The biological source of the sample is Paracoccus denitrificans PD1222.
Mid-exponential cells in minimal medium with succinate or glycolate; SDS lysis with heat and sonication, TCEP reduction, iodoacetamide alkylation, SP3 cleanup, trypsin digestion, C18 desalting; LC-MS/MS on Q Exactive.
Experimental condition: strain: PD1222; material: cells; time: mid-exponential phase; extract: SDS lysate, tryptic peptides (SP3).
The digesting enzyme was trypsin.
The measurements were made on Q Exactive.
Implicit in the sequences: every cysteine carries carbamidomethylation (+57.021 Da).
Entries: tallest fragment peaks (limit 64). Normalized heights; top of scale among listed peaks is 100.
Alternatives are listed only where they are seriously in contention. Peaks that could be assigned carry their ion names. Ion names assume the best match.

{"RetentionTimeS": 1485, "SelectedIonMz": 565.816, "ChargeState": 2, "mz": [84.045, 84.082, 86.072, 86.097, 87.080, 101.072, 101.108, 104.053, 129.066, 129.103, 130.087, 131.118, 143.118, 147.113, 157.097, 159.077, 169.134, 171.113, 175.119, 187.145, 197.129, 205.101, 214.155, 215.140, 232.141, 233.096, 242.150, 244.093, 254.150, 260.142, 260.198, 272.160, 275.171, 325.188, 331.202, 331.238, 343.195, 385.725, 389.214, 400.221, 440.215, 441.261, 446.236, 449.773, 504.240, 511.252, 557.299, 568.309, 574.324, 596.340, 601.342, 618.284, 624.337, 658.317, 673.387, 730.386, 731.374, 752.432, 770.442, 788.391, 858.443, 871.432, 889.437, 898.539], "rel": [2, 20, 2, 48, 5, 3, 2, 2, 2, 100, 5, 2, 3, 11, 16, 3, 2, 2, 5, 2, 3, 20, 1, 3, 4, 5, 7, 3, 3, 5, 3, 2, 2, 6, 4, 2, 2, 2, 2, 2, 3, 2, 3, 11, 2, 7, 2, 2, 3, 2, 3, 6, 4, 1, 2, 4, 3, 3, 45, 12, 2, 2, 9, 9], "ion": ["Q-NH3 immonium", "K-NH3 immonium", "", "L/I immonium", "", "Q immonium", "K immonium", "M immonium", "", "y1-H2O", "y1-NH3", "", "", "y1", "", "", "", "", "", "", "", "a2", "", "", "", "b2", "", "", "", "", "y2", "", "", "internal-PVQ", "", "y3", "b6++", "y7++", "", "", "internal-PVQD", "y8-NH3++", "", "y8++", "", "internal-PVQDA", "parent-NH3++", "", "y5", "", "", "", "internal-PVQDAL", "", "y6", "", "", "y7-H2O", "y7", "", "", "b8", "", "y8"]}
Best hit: TMKPVQDALK, probability 0.99
Chemical formula: C49H87N13O15S | Monoisotopic mass: 1129.6165 Da | Share of listed intensity explained: 71% | Bond coverage: 8 of 9 | From protein: Chaperone protein DnaK (dnaK, A1B4E9) | Taxon: Paracoccus denitrificans | Residues the ladder does not order: T1-M2
Another precursor seems to contribute: AGLTGLNDNQK (2+, m/z 565.79): b2 129.066, b3 242.150, y2 275.171, y3 389.214, b5 400.221, y4 504.240, y5 618.284, y6 731.374, y7 788.391, y8 889.437